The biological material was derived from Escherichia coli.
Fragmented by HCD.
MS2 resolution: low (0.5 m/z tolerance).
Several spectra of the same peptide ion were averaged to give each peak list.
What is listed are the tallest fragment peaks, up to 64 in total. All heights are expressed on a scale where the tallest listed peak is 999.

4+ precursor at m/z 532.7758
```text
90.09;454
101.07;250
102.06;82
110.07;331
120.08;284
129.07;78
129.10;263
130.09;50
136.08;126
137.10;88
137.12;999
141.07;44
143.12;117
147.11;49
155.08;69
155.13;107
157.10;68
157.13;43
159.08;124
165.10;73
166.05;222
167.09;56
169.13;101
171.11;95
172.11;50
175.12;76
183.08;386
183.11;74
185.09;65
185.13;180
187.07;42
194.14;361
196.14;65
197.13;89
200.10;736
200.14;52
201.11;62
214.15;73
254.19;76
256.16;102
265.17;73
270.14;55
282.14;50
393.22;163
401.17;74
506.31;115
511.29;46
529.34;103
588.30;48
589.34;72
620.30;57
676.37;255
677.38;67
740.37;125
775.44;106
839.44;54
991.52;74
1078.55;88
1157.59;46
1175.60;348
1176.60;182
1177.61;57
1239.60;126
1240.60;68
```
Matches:
  AQVAQIAGK(+15.99)PSSEVSM(+15.99)IHAR(+15.99) [weak]
Peak assignments: 200.10: b_2 | 183.08: b_2-NH3 | 110.07: imm. H | 282.14: b_3-NH3